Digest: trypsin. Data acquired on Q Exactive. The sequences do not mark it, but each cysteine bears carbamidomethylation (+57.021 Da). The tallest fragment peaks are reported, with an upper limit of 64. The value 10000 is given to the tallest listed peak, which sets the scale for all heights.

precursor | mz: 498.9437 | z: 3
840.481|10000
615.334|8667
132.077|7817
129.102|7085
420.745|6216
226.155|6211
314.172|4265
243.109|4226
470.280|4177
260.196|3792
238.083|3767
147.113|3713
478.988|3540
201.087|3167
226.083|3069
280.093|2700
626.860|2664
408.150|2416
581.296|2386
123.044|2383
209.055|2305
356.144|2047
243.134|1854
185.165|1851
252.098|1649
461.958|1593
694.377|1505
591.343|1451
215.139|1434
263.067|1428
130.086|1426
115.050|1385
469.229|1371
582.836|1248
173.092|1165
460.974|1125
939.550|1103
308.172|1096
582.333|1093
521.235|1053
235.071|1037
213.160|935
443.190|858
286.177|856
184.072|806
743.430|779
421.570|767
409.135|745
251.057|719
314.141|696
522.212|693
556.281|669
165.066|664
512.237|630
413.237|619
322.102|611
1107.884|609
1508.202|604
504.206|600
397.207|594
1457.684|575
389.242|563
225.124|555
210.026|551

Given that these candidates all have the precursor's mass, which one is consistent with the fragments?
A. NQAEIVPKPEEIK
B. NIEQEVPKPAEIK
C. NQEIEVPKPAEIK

Answer: A
A count of matched b and y ions gives 14 for A, 3 for B and 5 for C.

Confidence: 99%
Peak identities: 147.113 y1, 260.196 y2, 389.242 y3, 615.334 y5, 308.172 y5++, 743.430 y6, 840.481 y7, 420.745 y7++, 939.550 y8, 470.280 y8++, 591.343 y10++, 626.860 y11++, 243.109 b2, 443.190 b4, 129.102 y1-H2O, 130.086 y1-NH3, 582.333 y10-H2O++, 582.836 y10-NH3++, 226.083 b2-NH3, 173.092 AE-CO internal, 185.165 IV-CO internal, 201.087 AE internal, 213.160 IV internal, 215.139 EI-CO internal, 225.124 EI-H2O internal, 226.155 PK internal, 243.134 EI internal, 314.172 AEI internal, 356.144 PEE internal, 413.237 AEIV internal, 469.229 PEEI internal, 581.296 PKPEE internal, 694.377 PKPEEI internal